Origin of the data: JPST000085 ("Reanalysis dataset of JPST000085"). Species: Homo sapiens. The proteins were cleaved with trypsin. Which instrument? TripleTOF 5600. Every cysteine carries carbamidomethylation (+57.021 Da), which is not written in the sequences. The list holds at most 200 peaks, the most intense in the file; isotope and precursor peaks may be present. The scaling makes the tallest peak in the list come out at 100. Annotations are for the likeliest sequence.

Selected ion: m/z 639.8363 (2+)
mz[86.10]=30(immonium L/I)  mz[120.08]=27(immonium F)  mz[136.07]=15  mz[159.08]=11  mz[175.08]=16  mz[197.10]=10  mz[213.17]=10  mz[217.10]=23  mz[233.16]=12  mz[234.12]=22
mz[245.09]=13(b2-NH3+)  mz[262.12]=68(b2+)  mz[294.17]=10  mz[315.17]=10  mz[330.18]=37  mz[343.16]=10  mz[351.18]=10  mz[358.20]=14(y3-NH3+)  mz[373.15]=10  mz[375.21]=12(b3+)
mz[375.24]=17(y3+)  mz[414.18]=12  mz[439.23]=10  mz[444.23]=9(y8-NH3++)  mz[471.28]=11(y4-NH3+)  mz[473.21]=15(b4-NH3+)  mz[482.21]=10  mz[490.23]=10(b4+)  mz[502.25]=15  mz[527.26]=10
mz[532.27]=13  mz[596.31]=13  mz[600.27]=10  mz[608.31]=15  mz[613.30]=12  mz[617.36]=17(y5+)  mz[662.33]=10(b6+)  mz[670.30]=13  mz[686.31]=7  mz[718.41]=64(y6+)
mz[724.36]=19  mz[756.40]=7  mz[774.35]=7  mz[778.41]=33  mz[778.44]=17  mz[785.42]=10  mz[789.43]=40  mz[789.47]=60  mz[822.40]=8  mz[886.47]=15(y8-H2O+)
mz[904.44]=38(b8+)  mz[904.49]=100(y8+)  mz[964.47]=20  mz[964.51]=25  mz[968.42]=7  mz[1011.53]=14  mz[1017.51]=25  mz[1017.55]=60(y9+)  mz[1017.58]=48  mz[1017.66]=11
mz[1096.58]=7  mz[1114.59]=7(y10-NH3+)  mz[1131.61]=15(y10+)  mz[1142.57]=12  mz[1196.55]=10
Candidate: FNLDATELSIR
Confidence: 0.99
Mods: none
Molecular formula: C56H91N15O19
Calculated monoisotopic mass: 1277.6616 Da
Error: -2.7 ppm
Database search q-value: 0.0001
Stretches of unproven order: E7-L8, S9-R11